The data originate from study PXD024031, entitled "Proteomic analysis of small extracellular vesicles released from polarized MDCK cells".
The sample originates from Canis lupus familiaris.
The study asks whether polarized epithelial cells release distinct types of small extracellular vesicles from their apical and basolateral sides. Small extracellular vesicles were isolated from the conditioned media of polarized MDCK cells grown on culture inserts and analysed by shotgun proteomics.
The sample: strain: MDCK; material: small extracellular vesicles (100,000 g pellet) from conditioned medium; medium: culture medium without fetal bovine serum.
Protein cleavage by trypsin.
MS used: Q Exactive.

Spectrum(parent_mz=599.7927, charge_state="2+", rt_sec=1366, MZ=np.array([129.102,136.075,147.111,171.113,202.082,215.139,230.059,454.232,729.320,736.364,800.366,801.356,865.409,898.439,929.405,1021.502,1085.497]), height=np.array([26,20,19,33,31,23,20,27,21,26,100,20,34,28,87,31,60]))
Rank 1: IGVEAQM(ox)GSYK - near certain
Modifications: oxidation on M7
Elemental formula: C51H83N13O18S
Theoretical neutral mass: 1197.5700 Da
Error: +0.7 ppm
Share of listed intensity explained: 80%
Protein's organism: Canis lupus
Precursor neutral mass: 1197.571 Da
Fragment assignments: 800.366: y7 | 929.405: y8 | 1085.497: y10 | 865.409: y8-CH4SO | 171.113: b2 | 1021.502: y10-CH4SO | 454.232: y4 | 129.102: y1-H2O | 736.364: y7-CH4SO | 729.320: y6 | 136.075: imm. Y | 147.111: y1